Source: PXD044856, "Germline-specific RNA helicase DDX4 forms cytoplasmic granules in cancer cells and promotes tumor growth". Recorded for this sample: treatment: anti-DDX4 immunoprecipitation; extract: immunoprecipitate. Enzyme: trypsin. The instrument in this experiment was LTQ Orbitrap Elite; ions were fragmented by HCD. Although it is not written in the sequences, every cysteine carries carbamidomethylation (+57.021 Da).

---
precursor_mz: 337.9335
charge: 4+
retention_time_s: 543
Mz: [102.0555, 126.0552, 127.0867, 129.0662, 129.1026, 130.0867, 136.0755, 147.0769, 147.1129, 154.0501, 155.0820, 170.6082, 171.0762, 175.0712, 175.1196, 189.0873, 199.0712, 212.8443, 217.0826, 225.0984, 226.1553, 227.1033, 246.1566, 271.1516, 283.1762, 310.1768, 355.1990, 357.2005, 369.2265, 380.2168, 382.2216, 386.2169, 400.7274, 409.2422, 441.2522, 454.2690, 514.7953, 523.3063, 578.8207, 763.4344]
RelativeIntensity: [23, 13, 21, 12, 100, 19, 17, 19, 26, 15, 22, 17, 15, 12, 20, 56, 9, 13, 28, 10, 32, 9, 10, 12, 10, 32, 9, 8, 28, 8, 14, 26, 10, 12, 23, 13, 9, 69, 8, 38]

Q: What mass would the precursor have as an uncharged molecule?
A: The neutral mass is 1347.705 Da, from (m/z − 1.00728) × 4.

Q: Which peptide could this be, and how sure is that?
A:
* SSEGPKPEKVYK (confidence 0.99)

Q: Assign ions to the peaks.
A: immonium E at 102.0555; y1-H2O at 129.1026; y1-NH3 at 130.0867; immonium Y at 136.0755; a2 at 147.0769; y1 at 147.1129; b2 at 175.0712; int. GPK at 283.1762; y2 at 310.1768; int. KPE at 355.1990; y6^2+ at 382.2216; y3 at 409.2422; int. PEKV at 454.2690; y9-NH3^2+ at 514.7953; y9^2+ at 523.3063; y10-H2O^2+ at 578.8207; y6 at 763.4344

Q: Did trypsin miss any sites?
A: 1, namely after K9.

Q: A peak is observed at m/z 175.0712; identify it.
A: The annotation at m/z 175.0712 is b2, which stands for the first 2 residues (SS), charge 1+.